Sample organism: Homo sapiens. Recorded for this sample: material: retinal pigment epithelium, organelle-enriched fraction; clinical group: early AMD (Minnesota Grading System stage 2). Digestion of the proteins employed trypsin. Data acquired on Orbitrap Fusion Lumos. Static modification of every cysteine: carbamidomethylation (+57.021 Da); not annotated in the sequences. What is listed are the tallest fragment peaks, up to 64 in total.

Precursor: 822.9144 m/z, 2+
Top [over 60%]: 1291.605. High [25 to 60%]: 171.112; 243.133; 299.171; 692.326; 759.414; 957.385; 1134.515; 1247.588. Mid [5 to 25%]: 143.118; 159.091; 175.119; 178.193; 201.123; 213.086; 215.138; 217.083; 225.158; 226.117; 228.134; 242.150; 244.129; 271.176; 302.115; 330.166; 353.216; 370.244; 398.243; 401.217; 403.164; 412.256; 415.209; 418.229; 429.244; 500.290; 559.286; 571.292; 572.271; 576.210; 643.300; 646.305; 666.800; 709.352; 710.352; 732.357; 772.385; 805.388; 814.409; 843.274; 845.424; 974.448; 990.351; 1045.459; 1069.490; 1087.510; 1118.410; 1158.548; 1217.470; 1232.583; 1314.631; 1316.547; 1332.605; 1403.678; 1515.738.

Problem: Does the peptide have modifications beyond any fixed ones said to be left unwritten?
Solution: No modifications to list.

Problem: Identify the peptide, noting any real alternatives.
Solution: VAAGVLCELAQDKEAA, probability 0.99

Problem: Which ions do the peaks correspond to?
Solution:
  299.17 b4
  1247.59 y11
  1134.52 y10
  171.11 b2
  845.42 y8
  228.13 internal AGV
  370.24 a5
  732.36 y7
  271.18 a4
  814.41 prec-NH3++
  1403.68 y13
  398.24 b5
  143.12 a2
  418.23 y4
  242.15 b3
  403.16 internal LCE
  643.30 y6-H2O

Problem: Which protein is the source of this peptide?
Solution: Junction plakoglobin (JUP, P14923), residues 603 to 618; number of other genes with the same peptide: 1.